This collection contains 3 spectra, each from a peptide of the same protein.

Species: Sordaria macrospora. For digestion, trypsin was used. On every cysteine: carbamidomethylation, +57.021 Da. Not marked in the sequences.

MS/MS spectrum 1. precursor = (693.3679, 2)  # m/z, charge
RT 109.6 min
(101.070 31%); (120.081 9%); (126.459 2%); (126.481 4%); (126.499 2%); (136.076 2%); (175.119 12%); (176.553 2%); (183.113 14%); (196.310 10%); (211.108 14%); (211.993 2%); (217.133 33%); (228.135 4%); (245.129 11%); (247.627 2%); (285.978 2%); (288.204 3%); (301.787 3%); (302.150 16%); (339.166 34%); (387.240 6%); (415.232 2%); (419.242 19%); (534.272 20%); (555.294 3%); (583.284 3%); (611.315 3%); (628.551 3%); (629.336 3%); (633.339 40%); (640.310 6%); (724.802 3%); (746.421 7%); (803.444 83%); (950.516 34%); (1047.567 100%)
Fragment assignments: 175.119 = y1 +R, 288.204 = y2 +L, 419.242 = y3 +M, 534.272 = y4 +D, 633.339 = y5 +V, 746.421 = y6 +L, 803.444 = y7 +G, 950.516 = y8 +F, 1047.567 = y9 +P, 211.108 = b2 +[-17.0265]-QV, 339.166 = b3 +Q, 583.284 = b5 +PF, 640.310 = b6 +G, 629.336 = y11-NH3++, 183.113 = a2, 555.294 = a5, 217.133 = int. PF-CO, 228.135 = int. VQ, 245.129 = int. PF, 302.150 = int. PFG, 415.232 = int. PFGL, 101.070 = imm Q, 120.081 = imm F
Matches: {"[-17.0265]-QVQPFGLVDMLR": "99%"}

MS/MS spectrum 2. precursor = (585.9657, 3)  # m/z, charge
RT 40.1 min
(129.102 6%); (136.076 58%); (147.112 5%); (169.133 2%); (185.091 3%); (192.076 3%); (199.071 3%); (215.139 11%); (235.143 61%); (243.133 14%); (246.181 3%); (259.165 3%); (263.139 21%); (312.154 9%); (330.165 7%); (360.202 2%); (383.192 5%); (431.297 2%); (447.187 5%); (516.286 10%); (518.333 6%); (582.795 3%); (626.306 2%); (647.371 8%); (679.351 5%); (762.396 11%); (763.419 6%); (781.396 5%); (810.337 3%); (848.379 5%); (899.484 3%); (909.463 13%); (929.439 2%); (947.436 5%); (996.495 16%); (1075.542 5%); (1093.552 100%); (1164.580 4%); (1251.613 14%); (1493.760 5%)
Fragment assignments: 147.112 = y1 +K, 246.181 = y2 +V, 431.297 = y4 +GK, 518.333 = y5 +S, 647.371 = y6 +E, 762.396 = y7 +D, 909.463 = y8 +F, 996.495 = y9 +S, 1093.552 = y10 +P, 1164.580 = y11 +A, 582.795 = y11++, 1251.613 = y12 +S, 626.306 = y12++, 1493.760 = y14 +LE, 263.139 = b2 +YV, 129.102 = y1-H2O, 1075.542 = y10-H2O, 235.143 = a2, 185.091 = int. PS, 215.139 = int. LE-CO, 243.133 = int. LE, 312.154 = int. LES-H2O, 330.165 = int. LES, 447.187 = int. PSFD, 136.076 = imm Y
Matches: {"YVLESAPSFDESGKVK": "99%"}

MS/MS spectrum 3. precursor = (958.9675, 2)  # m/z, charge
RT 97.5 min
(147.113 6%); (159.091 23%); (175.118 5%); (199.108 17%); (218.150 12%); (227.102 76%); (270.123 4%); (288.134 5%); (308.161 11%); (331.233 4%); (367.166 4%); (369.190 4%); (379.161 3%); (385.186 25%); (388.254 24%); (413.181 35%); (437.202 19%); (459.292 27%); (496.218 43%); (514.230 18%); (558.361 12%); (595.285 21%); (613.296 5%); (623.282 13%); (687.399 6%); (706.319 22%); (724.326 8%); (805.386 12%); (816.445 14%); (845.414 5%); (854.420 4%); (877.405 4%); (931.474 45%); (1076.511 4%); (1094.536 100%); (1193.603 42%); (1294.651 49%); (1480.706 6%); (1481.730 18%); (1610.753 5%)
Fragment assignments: 147.113 = y1 +K, 218.150 = y2 +A, 331.233 = y3 +L, 388.254 = y4 +G, 459.292 = y5 +A, 558.361 = y6 +V, 687.399 = y7 +E, 816.445 = y8 +E, 931.474 = y9 +D, 1094.536 = y10 +Y, 1193.603 = y11 +V, 1294.651 = y12 +T, 805.386 = y14++ +EW, 308.161 = b3 +[-17.0265]-QVP, 437.202 = b4 +E, 623.282 = b5 +W, 724.326 = b6 +T, 706.319 = b6-H2O, 595.285 = a5, 199.108 = int. PE-CO, 227.102 = int. PE, 270.123 = int. WT-H2O, 288.134 = int. WT, 413.181 = int. PEW, 514.230 = int. PEWT, 613.296 = int. PEWTV, 159.091 = imm W
Matches: {"[-17.0265]-QVPEWTVYDEEVAGLAK": "99%"}

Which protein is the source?
UDP-glucose:glycoprotein glucosyltransferase (SMACR_03536, A0A8S9A3Y6).